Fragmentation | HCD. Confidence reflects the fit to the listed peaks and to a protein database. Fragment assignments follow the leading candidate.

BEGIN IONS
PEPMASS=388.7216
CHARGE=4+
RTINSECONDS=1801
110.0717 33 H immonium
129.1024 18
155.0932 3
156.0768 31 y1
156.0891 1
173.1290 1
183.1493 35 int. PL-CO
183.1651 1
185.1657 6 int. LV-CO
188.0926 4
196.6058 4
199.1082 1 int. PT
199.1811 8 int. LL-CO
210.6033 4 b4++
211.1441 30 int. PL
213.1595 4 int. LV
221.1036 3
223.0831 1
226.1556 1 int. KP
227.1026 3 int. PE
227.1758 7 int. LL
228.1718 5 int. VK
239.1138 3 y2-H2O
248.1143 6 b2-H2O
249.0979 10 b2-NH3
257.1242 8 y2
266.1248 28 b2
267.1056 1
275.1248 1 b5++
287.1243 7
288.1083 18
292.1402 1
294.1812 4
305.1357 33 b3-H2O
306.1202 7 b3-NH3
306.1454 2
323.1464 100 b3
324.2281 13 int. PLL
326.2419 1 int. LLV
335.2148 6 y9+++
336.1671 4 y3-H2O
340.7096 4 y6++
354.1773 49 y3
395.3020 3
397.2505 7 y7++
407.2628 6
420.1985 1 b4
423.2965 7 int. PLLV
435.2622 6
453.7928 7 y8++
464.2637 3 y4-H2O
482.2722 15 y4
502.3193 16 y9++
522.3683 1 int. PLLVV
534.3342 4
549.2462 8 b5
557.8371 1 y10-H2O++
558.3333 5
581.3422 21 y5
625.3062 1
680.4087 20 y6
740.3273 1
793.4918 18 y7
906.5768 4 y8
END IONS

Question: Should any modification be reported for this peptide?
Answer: None to report.

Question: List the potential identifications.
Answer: HQGPEPLLVVKPTH
Certainty: very strong, 99%

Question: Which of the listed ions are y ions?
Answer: y1, y2, y3, y4, y5, y6, y7, y8 and y9.

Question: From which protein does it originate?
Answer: Protein FAM90A1 (FAM90A1, Q86YD7), residues 217 to 230; the same sequence is also encoded elsewhere (other genes: 4).

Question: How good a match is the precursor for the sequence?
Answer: The error is +0.2 ppm relative to the theoretical m/z of 388.7215.